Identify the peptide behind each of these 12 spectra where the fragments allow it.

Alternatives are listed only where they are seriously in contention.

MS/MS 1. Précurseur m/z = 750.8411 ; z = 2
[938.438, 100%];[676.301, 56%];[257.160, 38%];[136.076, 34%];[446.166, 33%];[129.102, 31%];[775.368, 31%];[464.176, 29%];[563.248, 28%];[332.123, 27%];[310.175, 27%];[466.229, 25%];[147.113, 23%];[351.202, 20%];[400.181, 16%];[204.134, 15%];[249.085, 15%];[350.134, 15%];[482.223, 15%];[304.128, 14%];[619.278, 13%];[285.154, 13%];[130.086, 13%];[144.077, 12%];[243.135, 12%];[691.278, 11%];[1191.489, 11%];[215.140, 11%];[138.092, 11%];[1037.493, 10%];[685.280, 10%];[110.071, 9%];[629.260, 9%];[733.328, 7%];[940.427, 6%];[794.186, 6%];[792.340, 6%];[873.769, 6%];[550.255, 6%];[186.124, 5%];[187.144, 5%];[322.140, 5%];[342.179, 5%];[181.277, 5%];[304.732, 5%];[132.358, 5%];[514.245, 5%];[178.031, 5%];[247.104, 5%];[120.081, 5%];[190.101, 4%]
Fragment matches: y1 at 147.113 | y2 at 310.175 | y4 at 482.223 | y5 at 619.278 | y6 at 676.301 | y7 at 775.368 | y8 at 938.438 | y9 at 1037.493 | b2 at 249.085 | b3 at 350.134 | b4 at 464.176 | b5 at 563.248 | b11 at 1191.489 | y1-H2O at 129.102 | y1-NH3 at 130.086 | b3-H2O at 332.123 | b4-H2O at 446.166 | a3 at 322.140 | immonium H at 110.071 | immonium Y at 136.076
Proposed sequence: (fo)-YGTNVYVGHGDYK [probable, 90%]
Modifications: formylation on the N-terminus
Cleavages seen: 10 of 12
Source protein: Uncharacterized lipoprotein YddW, UPF0748 family (SAMN05444388_102369, A0A1M5J3A6)
Species: Flavobacterium johnsoniae

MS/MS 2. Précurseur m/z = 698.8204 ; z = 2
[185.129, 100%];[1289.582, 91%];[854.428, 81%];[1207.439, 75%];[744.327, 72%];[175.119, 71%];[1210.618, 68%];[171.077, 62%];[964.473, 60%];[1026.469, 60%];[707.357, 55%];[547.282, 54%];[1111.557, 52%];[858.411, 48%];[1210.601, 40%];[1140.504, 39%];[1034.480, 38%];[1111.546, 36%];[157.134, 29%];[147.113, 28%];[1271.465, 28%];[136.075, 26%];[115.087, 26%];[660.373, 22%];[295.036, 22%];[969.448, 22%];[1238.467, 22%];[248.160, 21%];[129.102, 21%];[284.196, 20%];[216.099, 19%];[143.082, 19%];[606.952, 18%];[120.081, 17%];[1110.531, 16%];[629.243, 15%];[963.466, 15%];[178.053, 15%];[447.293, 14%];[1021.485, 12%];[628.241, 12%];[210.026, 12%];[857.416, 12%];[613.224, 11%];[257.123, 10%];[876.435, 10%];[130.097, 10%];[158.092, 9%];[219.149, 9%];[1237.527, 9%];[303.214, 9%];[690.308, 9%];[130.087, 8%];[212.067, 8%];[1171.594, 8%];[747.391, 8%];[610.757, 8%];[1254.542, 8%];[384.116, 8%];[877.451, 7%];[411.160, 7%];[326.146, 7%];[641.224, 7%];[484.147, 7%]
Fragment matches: y1 at 147.113 | y2 at 248.160 | y6 at 707.357 | y7 at 854.428 | y8 at 969.448 | y9 at 1026.469 | y10 at 1140.504 | y11 at 1254.542 | b2 at 143.082 | b3 at 257.123 | y1-H2O at 129.102 | y1-NH3 at 130.087 | y11-NH3 at 1237.527 | b5-NH3 at 411.160 | a2 at 115.087 | precursor-NH3++ at 690.308 | immonium F at 120.081
Proposed sequence: AANNGDFTSD(cam)VTK [favoured, 70%]

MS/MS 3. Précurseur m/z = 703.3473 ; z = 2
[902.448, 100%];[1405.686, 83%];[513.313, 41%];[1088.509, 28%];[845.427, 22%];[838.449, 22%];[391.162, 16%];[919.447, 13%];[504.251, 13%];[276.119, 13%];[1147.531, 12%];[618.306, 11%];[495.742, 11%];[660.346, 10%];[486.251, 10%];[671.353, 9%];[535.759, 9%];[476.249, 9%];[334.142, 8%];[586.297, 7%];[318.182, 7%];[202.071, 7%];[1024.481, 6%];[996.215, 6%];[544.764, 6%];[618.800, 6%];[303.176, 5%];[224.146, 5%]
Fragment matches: y2 at 303.176 | y4 at 513.313 | y5 at 660.346 | y7 at 845.427 | y8 at 902.448 | y9 at 1088.509 | y9++ at 544.764 | b3 at 318.182 | b4 at 504.251 | y8-CH4SO at 838.449 | y9-H2O++ at 535.759 | a4 at 476.249 | precursor at 1405.686 | internal GFE(cam) at 391.162
Proposed sequence: IGFE(cam)GGQM(ox)PLQR [favoured, 75%]

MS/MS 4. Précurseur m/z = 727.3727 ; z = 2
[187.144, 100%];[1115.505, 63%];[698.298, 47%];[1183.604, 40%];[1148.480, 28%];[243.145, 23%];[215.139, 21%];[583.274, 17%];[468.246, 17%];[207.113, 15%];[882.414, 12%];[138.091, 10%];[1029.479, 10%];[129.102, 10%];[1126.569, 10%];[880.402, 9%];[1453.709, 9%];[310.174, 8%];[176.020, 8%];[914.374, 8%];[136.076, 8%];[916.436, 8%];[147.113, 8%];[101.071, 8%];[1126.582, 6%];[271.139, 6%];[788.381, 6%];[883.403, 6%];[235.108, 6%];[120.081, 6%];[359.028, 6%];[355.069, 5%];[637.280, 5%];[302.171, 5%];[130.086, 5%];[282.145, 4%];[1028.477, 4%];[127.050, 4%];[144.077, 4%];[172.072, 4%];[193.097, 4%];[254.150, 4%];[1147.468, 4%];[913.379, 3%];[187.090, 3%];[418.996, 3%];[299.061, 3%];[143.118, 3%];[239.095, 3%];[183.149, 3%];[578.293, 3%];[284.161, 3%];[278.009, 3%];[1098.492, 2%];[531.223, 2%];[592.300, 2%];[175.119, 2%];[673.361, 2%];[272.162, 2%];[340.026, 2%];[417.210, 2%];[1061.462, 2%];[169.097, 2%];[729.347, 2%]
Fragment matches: y1 at 175.119 | y6 at 673.361 | y7 at 788.381 | y8 at 916.436 | y10 at 1126.582 | y11 at 1183.604 | y11++ at 592.300 | b1 at 172.072 | b2 at 271.139 | a1 at 144.077 | a2 at 243.145 | immonium Q at 101.071
Proposed sequence: (cam)-NVGPLQDAQEAVR [favoured, 70%]

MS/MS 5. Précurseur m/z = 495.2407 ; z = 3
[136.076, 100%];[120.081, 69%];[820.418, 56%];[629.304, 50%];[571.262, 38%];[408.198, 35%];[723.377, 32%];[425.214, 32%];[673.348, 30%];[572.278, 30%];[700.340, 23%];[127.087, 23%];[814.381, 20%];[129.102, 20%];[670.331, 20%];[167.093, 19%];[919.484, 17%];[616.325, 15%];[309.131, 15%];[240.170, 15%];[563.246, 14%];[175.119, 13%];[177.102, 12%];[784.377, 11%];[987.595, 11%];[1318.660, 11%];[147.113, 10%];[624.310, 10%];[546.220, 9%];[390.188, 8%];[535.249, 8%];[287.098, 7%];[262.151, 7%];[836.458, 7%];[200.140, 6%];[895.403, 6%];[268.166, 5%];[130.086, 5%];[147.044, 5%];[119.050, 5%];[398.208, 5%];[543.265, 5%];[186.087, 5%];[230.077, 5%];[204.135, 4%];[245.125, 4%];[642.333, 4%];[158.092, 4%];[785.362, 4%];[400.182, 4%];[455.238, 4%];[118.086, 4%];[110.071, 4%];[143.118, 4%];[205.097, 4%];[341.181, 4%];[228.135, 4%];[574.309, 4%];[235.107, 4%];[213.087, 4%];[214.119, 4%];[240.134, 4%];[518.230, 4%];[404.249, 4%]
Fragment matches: y1 at 175.119 | y2 at 262.151 | y3 at 425.214 | y4 at 572.278 | y5 at 629.304 | y6 at 700.340 | y7 at 814.381 | b2 at 309.131 | b3 at 408.198 | b4 at 571.262 | b5 at 670.331 | b6 at 784.377 | y1-NH3 at 158.092 | y2-NH3 at 245.125 | b3-H2O at 390.188 | b8-NH3 at 895.403 | a1 at 167.093 | a4 at 543.265 | a5 at 642.333 | internal GF-CO at 177.102 | internal NA at 186.087 | internal GF at 205.097 | internal NV at 214.119 | immonium H at 110.071 | immonium F at 120.081 | immonium Y at 136.076
Proposed sequence: (cam)-HNVYVNAGFYSR [uncertain, 50%]; else H(cam)NVYVNAGFYSR [outside chance, 25%]

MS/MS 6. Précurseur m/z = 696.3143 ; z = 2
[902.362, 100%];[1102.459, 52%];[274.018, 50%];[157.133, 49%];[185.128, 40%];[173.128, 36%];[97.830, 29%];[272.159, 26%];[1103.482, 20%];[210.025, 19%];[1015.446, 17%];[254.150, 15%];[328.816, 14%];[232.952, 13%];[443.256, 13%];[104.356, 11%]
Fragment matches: nothing assigned
Proposed sequence: no peptide assigned

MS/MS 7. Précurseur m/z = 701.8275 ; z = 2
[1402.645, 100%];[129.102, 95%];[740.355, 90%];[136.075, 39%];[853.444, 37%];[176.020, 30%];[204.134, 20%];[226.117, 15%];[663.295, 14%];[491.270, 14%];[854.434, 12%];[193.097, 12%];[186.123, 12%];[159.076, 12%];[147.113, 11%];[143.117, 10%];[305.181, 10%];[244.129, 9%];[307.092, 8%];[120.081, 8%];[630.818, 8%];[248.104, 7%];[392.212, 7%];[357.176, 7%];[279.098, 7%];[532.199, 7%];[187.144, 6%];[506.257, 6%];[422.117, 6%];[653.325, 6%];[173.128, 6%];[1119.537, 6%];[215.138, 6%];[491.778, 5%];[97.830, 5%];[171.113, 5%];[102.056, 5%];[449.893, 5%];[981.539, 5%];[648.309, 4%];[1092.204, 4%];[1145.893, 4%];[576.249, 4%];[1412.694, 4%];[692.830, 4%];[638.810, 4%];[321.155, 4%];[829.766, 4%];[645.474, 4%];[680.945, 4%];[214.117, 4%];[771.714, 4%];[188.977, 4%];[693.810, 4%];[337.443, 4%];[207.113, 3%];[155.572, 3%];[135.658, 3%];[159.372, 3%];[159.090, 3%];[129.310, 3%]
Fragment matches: y1 at 147.113 | y2 at 204.134 | y3 at 305.181 | y4 at 392.212 | y5 at 506.257 | y6 at 653.325 | y7 at 740.355 | y8 at 853.444 | y9 at 981.539 | y9++ at 491.270 | b2 at 307.092 | b3 at 422.117 | b5 at 663.295 | y1-H2O at 129.102 | y2-H2O at 186.123 | b4-H2O at 532.199 | a2 at 279.098 | precursor-H2O++ at 692.830 | precursor at 1402.645 | immonium F at 120.081 | immonium Y at 136.075
Proposed sequence: (fo)-DYDKISFNSTGK [probable, 85%]
Modifications: formylation on the N-terminus
Cleavages seen: 10 of 11
Source protein: TonB-dependent Receptor Plug Domain (SAMN05444388_10978, A0A1M5S0F2)
Species: Flavobacterium johnsoniae

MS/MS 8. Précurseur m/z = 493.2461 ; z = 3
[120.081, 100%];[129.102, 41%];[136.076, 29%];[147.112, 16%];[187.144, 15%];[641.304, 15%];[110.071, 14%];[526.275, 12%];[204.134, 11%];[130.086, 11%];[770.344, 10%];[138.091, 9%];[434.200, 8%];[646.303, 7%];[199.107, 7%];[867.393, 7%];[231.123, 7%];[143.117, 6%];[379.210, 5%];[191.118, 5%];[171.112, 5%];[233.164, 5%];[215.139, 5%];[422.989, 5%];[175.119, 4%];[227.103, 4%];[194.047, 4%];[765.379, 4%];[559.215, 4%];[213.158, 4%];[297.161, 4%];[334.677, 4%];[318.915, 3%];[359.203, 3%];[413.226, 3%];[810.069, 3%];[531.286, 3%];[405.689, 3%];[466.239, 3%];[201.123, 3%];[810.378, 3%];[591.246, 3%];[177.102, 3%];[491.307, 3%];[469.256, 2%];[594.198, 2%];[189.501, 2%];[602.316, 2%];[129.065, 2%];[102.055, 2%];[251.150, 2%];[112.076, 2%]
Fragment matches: y1 at 175.119 | y3 at 469.256 | y4 at 641.304 | y5 at 770.344 | y6 at 867.393 | y6++ at 434.200 | b3 at 413.226 | b5-H2O++ at 297.161 | immonium E at 102.055 | immonium H at 110.071 | immonium F at 120.081
Proposed sequence: FKHPTPED(cam)FFR [outside chance, 25%]

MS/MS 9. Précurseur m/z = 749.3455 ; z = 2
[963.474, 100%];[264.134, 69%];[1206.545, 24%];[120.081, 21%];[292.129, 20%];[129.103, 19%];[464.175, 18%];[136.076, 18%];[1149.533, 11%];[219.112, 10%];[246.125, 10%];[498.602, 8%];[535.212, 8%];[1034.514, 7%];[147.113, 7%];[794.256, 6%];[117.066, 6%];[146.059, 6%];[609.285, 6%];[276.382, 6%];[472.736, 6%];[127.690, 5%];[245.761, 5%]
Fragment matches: y1 at 147.113 | y9 at 963.474 | y10 at 1034.514 | y11 at 1149.533 | y12 at 1206.545 | b2 at 292.129 | b4 at 464.175 | b5 at 535.212 | y1-H2O at 129.103 | a1 at 117.066 | a2 at 264.134 | immonium F at 120.081
Proposed sequence: (cam)-SFGDAPGGFSEELK [outside chance, 35%]

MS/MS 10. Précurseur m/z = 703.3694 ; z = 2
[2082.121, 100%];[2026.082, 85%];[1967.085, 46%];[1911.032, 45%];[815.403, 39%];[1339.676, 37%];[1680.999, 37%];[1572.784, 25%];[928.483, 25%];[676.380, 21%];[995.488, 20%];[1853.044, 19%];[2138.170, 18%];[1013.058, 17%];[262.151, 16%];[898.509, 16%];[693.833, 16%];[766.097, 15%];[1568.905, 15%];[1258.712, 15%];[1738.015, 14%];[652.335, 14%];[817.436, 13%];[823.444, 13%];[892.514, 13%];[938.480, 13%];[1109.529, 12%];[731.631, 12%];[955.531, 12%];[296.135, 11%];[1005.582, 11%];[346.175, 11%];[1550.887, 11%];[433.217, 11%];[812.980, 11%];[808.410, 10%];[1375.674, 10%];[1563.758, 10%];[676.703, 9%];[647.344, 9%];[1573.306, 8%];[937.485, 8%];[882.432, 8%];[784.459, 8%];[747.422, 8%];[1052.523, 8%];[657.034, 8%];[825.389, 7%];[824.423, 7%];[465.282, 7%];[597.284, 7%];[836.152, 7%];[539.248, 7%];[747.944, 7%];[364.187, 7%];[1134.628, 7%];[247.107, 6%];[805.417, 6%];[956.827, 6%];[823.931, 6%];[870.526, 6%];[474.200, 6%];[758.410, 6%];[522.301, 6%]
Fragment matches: y5 at 539.248 | y6 at 652.335 | y7 at 815.403 | y8 at 928.483 | b3 at 364.187 | b2-H2O at 247.107 | b3-H2O at 346.175
Proposed sequence: YTVLLYLSSM(ox)AK picked at isotope +1 [favoured, 80%]

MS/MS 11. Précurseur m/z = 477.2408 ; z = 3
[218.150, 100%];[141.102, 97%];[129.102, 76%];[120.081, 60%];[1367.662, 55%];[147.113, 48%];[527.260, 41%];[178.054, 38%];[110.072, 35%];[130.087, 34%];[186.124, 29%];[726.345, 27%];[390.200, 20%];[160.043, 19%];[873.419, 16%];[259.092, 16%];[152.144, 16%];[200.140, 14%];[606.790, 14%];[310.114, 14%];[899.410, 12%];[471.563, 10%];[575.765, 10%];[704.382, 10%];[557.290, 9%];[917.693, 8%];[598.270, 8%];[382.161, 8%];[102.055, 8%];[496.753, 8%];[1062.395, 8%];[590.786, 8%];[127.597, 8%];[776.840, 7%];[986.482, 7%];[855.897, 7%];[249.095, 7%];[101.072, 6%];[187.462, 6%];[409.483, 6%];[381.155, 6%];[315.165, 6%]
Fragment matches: y1 at 147.113 | y2 at 218.150 | y4 at 390.200 | y5 at 527.260 | y7 at 726.345 | y8 at 873.419 | b1 at 186.124 | b2 at 315.165 | b4 at 557.290 | b10++ at 606.790 | y1-H2O at 129.102 | y1-NH3 at 130.087 | y2-H2O at 200.140 | b10-NH3++ at 598.270 | precursor-NH3+++ at 471.563 | internal EE at 259.092 | internal HGD at 310.114 | internal HGDA at 381.155 | immonium Q at 101.072 | immonium E at 102.055 | immonium H at 110.072 | immonium F at 120.081
Proposed sequence: (cam)-KEEIFAQHGDAK [uncertain, 45%]; else K(cam)EEIFAQHGDAK [outside chance, 20%]; else KE(cam)EIFAQHGDAK [outside chance, 5%]

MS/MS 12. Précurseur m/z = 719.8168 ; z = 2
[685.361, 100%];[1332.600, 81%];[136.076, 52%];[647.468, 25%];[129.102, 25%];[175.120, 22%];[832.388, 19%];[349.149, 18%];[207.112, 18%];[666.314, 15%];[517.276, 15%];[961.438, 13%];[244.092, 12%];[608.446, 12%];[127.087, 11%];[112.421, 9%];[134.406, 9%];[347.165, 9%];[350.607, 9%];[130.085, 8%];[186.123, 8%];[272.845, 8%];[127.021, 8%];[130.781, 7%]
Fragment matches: y1 at 175.120 | y3 at 347.165 | y5 at 517.276 | y7 at 685.361 | y8 at 832.388 | y9 at 961.438 | b3 at 349.149 | a2 at 207.112 | internal NE at 244.092 | immonium Y at 136.076
Proposed sequence: YANEEM(ox)PAGLGDR [secure, 99%]
Modifications: oxidation on M6
Cleavages seen: 7 of 12
Source protein: Uncharacterized protein (SAMN05444388_103401, A0A1M5LAX0)
Species: Flavobacterium johnsoniae

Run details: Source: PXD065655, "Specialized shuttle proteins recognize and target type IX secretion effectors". Derived from Flavobacterium johnsoniae. The protease here was trypsin. Mass spectrometer used: Q Exactive Plus. Processing: isotope clusters collapsed and converted to charge 1; other peaks left as measured.